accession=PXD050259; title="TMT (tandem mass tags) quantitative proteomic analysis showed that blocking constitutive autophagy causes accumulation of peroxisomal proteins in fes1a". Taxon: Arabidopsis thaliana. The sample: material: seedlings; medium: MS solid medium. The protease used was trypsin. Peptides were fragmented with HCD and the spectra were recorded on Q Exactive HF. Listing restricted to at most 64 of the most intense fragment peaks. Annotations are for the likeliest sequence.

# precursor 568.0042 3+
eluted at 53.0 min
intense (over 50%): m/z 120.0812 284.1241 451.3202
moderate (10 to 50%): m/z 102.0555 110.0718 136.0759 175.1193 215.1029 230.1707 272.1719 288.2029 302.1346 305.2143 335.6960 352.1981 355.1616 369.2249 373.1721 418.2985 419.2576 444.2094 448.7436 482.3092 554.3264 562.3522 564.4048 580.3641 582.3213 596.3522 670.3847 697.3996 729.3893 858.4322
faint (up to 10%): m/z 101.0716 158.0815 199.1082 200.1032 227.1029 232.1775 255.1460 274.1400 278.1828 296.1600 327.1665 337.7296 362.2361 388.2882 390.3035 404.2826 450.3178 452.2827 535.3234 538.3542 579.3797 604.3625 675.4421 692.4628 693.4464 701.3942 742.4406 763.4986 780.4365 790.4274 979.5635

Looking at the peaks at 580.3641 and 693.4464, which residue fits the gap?
Here the gap is 113.0823, a match for leucine or isoleucine (L/I) with its residue mass of 113.0841.

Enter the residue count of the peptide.
Peptide length = 9 residues.

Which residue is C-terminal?
Lysine (K).

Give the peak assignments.
451.3202 y1; 580.3641 y2; 693.4464 y3; 418.2985 b1; 278.1828 b2++; 670.3847 b3; 335.6960 b3++; 448.7436 b5++; 562.3522 y2-H2O; 675.4421 y3-H2O; 390.3035 a1; 102.0555 imm. E; 110.0718 imm. H; 305.2143 whole tag

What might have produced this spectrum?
{"(tmtpro)-IHDPELLEK(tmtpro)": "99%"}
Further peaks fit a co-eluting peptide: (tmtpro)-GGYFEM(ox)TNLPPR [z=3] - 175.1193 y1; 272.1719 y2; 369.2249 y3; 419.2576 b2; 482.3092 y4; 582.3213 b3; 596.3522 y5; 697.3996 y6; 729.3893 b4; 858.4322 b5